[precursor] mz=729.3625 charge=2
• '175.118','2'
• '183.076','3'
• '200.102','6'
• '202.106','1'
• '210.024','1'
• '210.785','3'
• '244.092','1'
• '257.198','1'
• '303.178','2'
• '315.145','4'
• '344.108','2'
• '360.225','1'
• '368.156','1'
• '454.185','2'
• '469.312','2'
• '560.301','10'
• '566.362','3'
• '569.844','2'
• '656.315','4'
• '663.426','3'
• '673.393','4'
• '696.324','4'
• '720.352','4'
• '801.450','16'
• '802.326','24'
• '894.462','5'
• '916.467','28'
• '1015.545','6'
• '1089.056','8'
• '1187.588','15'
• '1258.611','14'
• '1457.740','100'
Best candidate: AQAGDVDGAIAENVK
Match probability: 99%
Could also be: none found
Modified residues: none
Chemical formula: C60H100N18O24
Precursor error: -3.7 ppm
Matched intensity: 38%
Marked peaks: 183.076 is b2-NH3+; 200.102 is b2+; 244.092 is AGD internal; 360.225 is y3+; 560.301 is y5+; 673.393 is y6+; 720.352 is prec-H2O++; 801.450 is y8+; 916.467 is y9+; 1015.545 is y10+; 1187.588 is y12+; 1258.611 is y13+

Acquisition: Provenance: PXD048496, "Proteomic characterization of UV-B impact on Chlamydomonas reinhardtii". Material from Chlamydomonas reinhardtii was analysed. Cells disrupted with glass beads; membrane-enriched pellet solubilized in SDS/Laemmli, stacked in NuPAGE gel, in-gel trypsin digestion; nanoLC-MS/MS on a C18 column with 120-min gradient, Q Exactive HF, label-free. Sample conditions: material: cells, membrane-enriched pellet; treatment: control (UV-B blocked); time: 16 h; medium: High Salt Medium. The protein sample was treated with trypsin for digestion. The mass spectrometer was Q Exactive HF.